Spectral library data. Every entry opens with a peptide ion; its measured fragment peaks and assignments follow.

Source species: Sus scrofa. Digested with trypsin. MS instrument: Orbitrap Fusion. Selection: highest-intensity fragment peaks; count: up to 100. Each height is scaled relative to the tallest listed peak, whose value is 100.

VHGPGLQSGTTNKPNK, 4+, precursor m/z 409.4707
    143.119(5)
    145.062(7) "internal SG"
    147.114(24) "y1"
    155.083(8) "internal GP"
    159.078(8) "internal GT"
    166.063(15)
    167.083(5)
    171.078(8)
    172.110(4)
    181.063(7)
    184.110(5) "internal PN-CO"
    185.094(9)
    195.090(13) "internal HG"
    198.090(6) "internal QS-H2O"
    199.074(7)
    200.105(6)
    208.111(4)
    209.094(7)
    209.142(8) "a2"
    212.105(26) "internal PN"
    216.100(7) "internal QS"
    216.144(6)
    220.110(26)
    226.121(21)
    228.100(6) "internal SGT-H2O"
    229.132(4)
    230.116(5)
    235.110(6)
    237.137(62) "b2"
    242.116(4)
    243.148(12) "y2-H2O"
    244.132(6) "y2-NH3"
    246.111(5) "internal SGT"
    249.137(4)
    258.653(9)
    261.159(17) "y2"
    267.167(38)
    271.179(5)
    277.206(4)
    281.163(6) "b6^2"
    294.159(18) "b3"
    294.186(9)
    297.196(9)
    305.201(6)
    306.160(4)
    309.160(4)
    311.139(7)
    320.140(5)
    323.176(9)
    327.171(8)
    329.149(6)
    338.150(4)
    339.134(8)
    340.202(12) "y3-H2O"
    341.187(17) "y3-NH3"
    344.197(4) "internal TNK"
    349.166(18) "internal HGPG"
    351.204(7) "y6^2"
    357.145(7)
    358.213(83) "y3"
    362.223(32)
    373.210(5)
    392.195(4)
    392.724(5) "y7-H2O^2"
    401.730(8) "y7^2"
    412.231(4)
    412.727(4)
    413.197(8)
    420.240(23) "a5"
    421.238(13) "y8-H2O^2"
    422.172(10)
    430.234(14)
    430.744(3)
    434.256(6)
    440.183(8)
    448.236(100) "b5"
    456.238(4)
    462.252(12)
    464.749(8) "y9-H2O^2"
    467.238(4)
    468.298(6) "y4-H2O"
    469.284(5) "y4-NH3"
    473.758(14) "y9^2"
    486.309(19) "y4"
    487.301(7)
    520.266(6)
    528.781(8) "y10-H2O^2"
    529.276(14) "y10-NH3^2"
    533.326(21) "a6"
    543.311(6) "b6-H2O"
    548.295(4)
    561.321(41) "b6"
    578.346(6)
    583.326(10) "y5-NH3"
    600.353(24) "y5"
    684.376(9) "y6-NH3"
    701.401(35) "y6"
    802.446(8) "y7"
    859.472(8) "y8"
    946.500(4) "y9"
Estimated probability: 0.99

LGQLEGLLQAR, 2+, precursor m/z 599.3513
    129.066(2)
    129.102(1)
    136.075(1)
    143.117(2) "a2"
    169.060(3) "internal EG-H2O"
    171.112(8) "b2"
    175.118(6) "y1"
    186.087(8) "internal GQ"
    187.071(1) "internal EG"
    188.139(5)
    197.128(3)
    199.179(1)
    214.155(3) "internal QL-CO"
    215.138(1) "internal LE-CO"
    225.122(2) "internal LE-H2O"
    242.150(3) "internal QL"
    243.133(4) "internal LE"
    246.156(8) "y2"
    254.150(4)
    271.176(5) "a3"
    282.146(2) "b3-NH3"
    299.171(55) "b3"
    354.166(2)
    356.216(1)
    357.188(1) "y3-NH3"
    365.183(2)
    367.233(5)
    374.215(17) "y3"
    383.193(3)
    384.260(7) "a4"
    393.176(1)
    395.229(2) "b4-NH3"
    410.203(2)
    411.187(6)
    412.255(9) "b4"
    413.244(2)
    428.214(7) "internal GQLE"
    430.269(1)
    450.269(2) "y8^2"
    470.272(2) "y4-NH3"
    478.267(2)
    487.299(31) "y4"
    496.278(7)
    505.294(22) "y9-H2O^2"
    506.262(2)
    513.303(4) "a5"
    514.299(4) "y9^2"
    523.288(3) "b5-H2O"
    524.273(7) "b5-NH3"
    525.284(2)
    534.295(3) "y10-NH3^2"
    541.299(5) "b5"
    542.814(1) "y10^2"
    551.332(3)
    553.304(1)
    580.312(2) "b6-H2O"
    581.300(1)
    581.825(1)
    590.346(5) "precursor-H2O^2"
    590.844(5) "precursor-H2O^2 13C"
    601.383(4)
    640.370(1)
    657.404(99) "y6"
    666.380(2)
    683.411(1) "a7"
    693.393(1) "b7-H2O"
    694.377(2) "b7-NH3"
    711.401(3) "b7"
    755.442(2)
    768.434(6) "y7-H2O"
    786.446(100) "y7"
    824.499(1)
    881.528(1)
    882.517(1)
    899.530(65) "y8"
    1010.566(2) "y9-NH3"
    1027.590(3) "y9"
    1067.587(3) "y10-NH3"
    1084.609(12) "y10"
Estimated probability: 0.99